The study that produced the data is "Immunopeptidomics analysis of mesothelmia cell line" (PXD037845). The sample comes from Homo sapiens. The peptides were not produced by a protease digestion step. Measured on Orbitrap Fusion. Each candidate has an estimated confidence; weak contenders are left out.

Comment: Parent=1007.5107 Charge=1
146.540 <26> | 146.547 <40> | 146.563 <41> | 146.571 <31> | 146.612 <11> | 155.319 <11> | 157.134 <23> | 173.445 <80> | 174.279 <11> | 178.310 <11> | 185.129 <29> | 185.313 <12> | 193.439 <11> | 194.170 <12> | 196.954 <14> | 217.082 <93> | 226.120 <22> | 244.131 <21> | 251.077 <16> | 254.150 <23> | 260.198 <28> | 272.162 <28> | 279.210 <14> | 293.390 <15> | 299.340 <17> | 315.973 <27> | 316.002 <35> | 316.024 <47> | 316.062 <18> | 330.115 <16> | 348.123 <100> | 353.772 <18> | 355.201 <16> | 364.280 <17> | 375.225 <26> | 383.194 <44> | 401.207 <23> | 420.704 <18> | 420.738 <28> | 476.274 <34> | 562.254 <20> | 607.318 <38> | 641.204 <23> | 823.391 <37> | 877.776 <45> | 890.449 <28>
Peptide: AISEMTDKL [very high, 99%]
Cleavages seen: 6 of 8; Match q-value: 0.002; Observed mass: 1006.503 Da
Peaks accounted for: {"157.134": "a2", "185.129": "b2", "260.198": "y2", "272.162": "b3", "330.115": "int(SEM-H2O)", "348.123": "int(SEM)", "375.225": "y3", "383.194": "b4-H2O", "401.207": "b4", "476.274": "y4", "607.318": "y5", "823.391": "y7"}